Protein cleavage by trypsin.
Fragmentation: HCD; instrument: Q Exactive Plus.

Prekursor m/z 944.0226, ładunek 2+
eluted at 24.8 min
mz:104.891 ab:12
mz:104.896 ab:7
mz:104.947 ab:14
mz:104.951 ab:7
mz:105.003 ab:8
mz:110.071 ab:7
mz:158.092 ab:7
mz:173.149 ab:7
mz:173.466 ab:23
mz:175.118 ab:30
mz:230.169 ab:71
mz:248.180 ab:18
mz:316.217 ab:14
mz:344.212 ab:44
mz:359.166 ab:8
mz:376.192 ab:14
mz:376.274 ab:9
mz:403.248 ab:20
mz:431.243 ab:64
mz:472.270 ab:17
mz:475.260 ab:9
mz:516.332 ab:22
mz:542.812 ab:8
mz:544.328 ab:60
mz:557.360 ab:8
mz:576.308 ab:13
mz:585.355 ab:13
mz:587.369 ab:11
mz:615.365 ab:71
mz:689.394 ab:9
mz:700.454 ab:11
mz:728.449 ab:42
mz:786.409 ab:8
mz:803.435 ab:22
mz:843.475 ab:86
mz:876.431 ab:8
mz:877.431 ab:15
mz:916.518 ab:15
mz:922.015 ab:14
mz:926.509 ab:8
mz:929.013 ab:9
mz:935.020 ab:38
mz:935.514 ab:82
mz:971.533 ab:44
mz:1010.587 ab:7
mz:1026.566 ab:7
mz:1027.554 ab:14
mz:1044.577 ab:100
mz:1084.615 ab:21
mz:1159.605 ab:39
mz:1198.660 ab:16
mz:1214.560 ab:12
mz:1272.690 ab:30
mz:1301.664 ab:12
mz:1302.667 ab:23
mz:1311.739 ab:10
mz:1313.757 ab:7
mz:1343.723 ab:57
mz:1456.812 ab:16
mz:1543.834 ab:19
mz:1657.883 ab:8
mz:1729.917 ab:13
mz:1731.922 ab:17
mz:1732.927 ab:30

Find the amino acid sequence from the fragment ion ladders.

A precursor at m/z 944.0226 with charge 2+ means a neutral mass of 1886.031 Da.

y ions: C-terminus first, starting mass water plus a proton (19.018):
y1 175.118: +156.100 = R
y3 376.192: +201.074 = possibly N + S (order not shown)
y4 475.260: +99.068 = V
y5 576.308: +101.048 = T
y6 689.394: +113.086 = L/I
y7 803.435: +114.041 = N
y8 916.518: +113.083 = L/I
y9 1044.577: +128.059 = Q
y10 1159.605: +115.028 = D
y11 1272.690: +113.085 = L/I
y12 1343.723: +71.033 = A
y13 1456.812: +113.089 = L/I
y14 1543.834: +87.022 = S
From the final y ion to the full peptide (MH+): 343.20 = N with the terminal +229.16

b ions read from the N-terminal end; the starting point is a proton (1.007):
b1 344.212: +343.205 = N with the terminal +229.16
b2 431.243: +87.031 = S
b3 544.328: +113.085 = L/I
b4 615.365: +71.037 = A
b5 728.449: +113.084 = L/I
b6 843.475: +115.026 = D
b7 971.533: +128.058 = Q
b8 1084.615: +113.082 = L/I
b9 1198.660: +114.045 = N
b10 1311.739: +113.079 = L/I

That gives [+229.1629]-NSLALDQLNLTV(201.074 Da)R; these steps do not settle the rest. L is written for L/I.

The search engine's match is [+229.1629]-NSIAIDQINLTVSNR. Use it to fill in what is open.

201.074 = SN (calculated 201.075)
The whole peptide comes to 1886.042 Da, against 1886.031 measured.

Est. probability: 99%
Peak identities: y1 = 175.118, y3 = 376.192, y4 = 475.260, y5 = 576.308, y6 = 689.394, y7 = 803.435, y8 = 916.518, y9 = 1044.577, y10 = 1159.605, y11 = 1272.690, y12 = 1343.723, y13 = 1456.812, y14 = 1543.834, b1 = 344.212, b2 = 431.243, b3 = 544.328, b4 = 615.365, b5 = 728.449, b6 = 843.475, b7 = 971.533, b8 = 1084.615, b9 = 1198.660, b10 = 1311.739, y1-NH3 = 158.092, y3-NH3 = 359.166, y7-NH3 = 786.409, y9-H2O = 1026.566, y9-NH3 = 1027.554, a1 = 316.217, a2 = 403.248, a3 = 516.332, a4 = 587.369, a5 = 700.454, p-H2O^2 = 935.020, p-NH3^2 = 935.514, cleaved tag = 230.169